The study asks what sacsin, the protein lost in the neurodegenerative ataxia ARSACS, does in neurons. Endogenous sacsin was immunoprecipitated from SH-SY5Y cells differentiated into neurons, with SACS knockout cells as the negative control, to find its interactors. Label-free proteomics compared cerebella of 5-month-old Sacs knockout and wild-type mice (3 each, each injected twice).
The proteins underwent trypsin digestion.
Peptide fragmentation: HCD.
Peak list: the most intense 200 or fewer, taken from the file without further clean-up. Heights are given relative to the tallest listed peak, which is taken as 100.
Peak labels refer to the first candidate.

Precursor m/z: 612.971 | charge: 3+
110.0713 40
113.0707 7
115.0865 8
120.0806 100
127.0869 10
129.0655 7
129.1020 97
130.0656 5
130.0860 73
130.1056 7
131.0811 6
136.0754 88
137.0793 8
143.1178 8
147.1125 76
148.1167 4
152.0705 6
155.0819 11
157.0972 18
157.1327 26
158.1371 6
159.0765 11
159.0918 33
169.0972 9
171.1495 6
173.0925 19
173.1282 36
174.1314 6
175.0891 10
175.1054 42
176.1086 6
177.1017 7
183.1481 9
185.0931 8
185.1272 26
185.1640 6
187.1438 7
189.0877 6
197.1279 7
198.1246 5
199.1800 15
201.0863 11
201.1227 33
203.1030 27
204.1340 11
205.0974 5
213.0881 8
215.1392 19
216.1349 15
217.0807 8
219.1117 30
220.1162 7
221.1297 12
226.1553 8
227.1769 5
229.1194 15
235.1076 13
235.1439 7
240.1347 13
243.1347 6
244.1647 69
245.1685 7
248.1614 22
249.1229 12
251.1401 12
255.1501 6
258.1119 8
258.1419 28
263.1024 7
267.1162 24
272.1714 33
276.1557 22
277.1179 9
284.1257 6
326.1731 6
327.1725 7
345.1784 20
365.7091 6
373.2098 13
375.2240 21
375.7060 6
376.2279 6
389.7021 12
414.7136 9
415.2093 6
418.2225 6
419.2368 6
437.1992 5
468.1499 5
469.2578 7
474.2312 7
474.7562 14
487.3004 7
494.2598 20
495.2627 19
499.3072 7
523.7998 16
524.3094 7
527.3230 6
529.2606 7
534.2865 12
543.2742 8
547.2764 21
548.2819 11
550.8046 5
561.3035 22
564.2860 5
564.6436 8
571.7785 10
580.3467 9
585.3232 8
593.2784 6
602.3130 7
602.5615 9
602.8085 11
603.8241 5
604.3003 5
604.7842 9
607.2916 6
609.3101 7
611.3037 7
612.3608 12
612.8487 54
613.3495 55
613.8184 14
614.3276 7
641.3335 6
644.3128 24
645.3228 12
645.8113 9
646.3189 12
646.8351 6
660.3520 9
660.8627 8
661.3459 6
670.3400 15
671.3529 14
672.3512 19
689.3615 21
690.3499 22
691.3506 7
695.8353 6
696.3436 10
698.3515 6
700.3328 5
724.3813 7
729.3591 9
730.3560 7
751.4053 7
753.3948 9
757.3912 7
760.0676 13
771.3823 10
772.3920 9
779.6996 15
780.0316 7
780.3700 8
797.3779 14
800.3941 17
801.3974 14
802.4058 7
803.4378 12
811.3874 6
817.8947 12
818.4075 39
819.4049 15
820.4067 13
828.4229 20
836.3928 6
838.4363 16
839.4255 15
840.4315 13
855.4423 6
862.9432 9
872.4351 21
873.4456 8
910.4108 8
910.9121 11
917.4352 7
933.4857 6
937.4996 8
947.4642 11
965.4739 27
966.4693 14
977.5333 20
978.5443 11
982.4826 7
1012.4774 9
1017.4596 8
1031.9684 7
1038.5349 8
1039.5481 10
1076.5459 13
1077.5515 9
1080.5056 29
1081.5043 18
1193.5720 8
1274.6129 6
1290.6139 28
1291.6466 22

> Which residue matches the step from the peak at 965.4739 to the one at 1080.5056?
The gap comes to 115.0317. The residue that fits is aspartate (D), residue mass 115.0269.

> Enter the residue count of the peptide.
It contains 15 residues.

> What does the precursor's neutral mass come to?
The neutral mass is 1835.891 Da, from (m/z − 1.00728) × 3.

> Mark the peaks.
147.1125 → y1
276.1557 → y2
375.2240 → y3
561.3035 → y4
689.3615 → y5
345.1784 → y5^2
818.4075 → y6
965.4739 → y7
1080.5056 → y8
1193.5720 → y9
1290.6139 → y10
645.8113 → y10^2
817.8947 → y13^2
203.1030 → b2
418.2225 → b4
547.2764 → b5
644.3128 → b6
872.4351 → b8
129.1020 → y1-H2O
130.0860 → y1-NH3
258.1419 → y2-H2O
130.0656 → y2-NH3^2
671.3529 → y5-H2O
800.3941 → y6-H2O
947.4642 → y7-H2O
474.2312 → y7-H2O^2
185.0931 → b2-H2O
529.2606 → b5-H2O
175.1054 → a2
607.2916 → prec-NH3^3
326.1731 → int(PLD)
120.0806 → immonium F
159.0918 → immonium W
130.1056 → y1-H2O isotope
148.1167 → y1 isotope
176.1086 → a2 isotope
376.2279 → y3 isotope
548.2819 → b5 isotope
646.3189 → y10^2 isotope
801.3974 → y6-H2O isotope
802.4058 → y6-H2O 2nd isotope
819.4049 → y6 isotope
820.4067 → y6 2nd isotope
873.4456 → b8 isotope
966.4693 → y7 isotope
1081.5043 → y8 isotope

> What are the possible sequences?
TTSKEPLDFEQWVEK [very high, 99%]

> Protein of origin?
Intraflagellar transport protein 25 homolog (Ift25, Q9D6H2, Mus musculus), residues 77 to 91.